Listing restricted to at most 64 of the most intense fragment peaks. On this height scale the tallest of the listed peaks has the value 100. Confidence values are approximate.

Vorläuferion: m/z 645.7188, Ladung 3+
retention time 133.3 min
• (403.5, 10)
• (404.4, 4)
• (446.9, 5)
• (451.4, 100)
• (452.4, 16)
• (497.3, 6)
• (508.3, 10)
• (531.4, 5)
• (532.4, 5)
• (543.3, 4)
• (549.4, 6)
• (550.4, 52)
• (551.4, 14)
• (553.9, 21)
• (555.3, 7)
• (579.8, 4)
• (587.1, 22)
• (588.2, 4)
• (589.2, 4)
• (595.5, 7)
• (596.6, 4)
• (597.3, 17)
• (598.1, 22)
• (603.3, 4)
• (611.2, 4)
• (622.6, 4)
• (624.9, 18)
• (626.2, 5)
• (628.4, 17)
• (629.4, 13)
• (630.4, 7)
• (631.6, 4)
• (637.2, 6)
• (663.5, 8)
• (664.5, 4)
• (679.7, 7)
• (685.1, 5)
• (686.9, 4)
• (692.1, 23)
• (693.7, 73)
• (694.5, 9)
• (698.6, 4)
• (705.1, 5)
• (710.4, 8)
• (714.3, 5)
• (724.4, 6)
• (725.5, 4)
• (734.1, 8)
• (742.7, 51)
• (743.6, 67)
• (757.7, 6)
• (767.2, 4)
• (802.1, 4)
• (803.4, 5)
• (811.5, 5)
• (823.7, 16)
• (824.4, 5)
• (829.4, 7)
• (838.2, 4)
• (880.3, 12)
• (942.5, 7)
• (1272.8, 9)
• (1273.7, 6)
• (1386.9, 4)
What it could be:
#1 IESEGLLSLTTQLVK[TMTpro] (99%)
Formula: C80[13C]7H152N18[15N]2O28 | Calculated mass: 1934.1260 Da | Precursor mass error: +4.4 ppm | Protein: Small ribosomal subunit protein mS27 (MRPS27, Q92552) | Protein positions: 347-361 | Neutral mass: 1934.135 Da
Peak labels: y1 (451.4); b13^2 (693.7); y2 (550.4); b14^2 (742.7); y7^2 (553.9); y8^2 (597.3); y1 isotope (452.4); y2 isotope (551.4); b12 (1272.8); b14-18^2 (734.1); y10^2 (710.4); y3 (663.5); b8 (829.4); b9 (942.5); b7-18 (724.4); b12 isotope (1273.7); y6^2 (497.3); b8-18 (811.5); y5^2 (446.9); y3 isotope (664.5); b7-18 isotope (725.5)

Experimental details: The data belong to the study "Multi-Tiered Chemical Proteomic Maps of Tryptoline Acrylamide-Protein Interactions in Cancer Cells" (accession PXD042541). The sample is from Homo sapiens. Sample details: strain: Ramos; material: cells. Proteolytic enzyme: trypsin. Fragmentation was done with CID. MS2 resolution: low (0.5 m/z tolerance).